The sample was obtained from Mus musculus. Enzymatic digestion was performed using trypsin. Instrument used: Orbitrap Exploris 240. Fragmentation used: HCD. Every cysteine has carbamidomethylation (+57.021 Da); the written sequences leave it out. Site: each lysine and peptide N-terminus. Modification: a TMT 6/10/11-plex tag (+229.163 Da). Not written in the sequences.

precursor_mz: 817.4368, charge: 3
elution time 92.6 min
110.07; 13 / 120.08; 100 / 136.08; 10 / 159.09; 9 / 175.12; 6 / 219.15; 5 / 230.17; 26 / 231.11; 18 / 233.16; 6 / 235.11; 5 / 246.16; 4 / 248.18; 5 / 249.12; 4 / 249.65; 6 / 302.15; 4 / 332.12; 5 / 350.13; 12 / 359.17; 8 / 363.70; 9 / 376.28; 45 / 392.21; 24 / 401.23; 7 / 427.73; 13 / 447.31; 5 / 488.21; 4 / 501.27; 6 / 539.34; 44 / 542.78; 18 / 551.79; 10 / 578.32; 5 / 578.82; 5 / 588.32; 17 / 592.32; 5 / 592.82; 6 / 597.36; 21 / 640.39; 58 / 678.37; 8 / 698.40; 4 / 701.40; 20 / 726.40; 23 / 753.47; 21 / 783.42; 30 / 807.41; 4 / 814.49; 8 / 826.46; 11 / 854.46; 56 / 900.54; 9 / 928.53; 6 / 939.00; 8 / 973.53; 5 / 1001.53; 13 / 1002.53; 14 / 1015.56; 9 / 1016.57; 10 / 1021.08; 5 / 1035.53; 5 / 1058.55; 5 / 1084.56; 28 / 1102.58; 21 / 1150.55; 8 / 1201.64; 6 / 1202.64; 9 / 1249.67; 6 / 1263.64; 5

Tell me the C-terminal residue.
Lysine [K].

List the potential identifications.
#1 NGPVEGAFTVFSDFLTYK (99%)

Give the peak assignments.
120.08 imm(F)
136.08 imm(Y)
230.17 cleaved tag
231.11 int FT-H2O
235.11 int FS
249.12 int FT
332.12 int FSD-H2O
350.13 int FSD
376.28 y1
401.23 b2
539.34 y2
597.36 b4
640.39 y3
698.40 a5
726.40 b5
753.47 y4
783.42 b6
826.46 a7
854.46 b7
900.54 y5
973.53 a8
1001.53 b8
1002.53 b8 isotope
1015.56 y6
1016.57 y6 isotope
1084.56 b9-H2O
1102.58 b9
1201.64 b10
1202.64 b10 isotope
1249.67 y8
Likely also present: ETQILNCTLDDIEWFVAR/3 at m/z 818.08, with y1 175.12, y2 246.16, b3 588.32, y5 678.37, b4 701.40, y6 807.41, b5 814.49, b6 928.53, y8 1035.53, y9 1150.55, y10 1263.64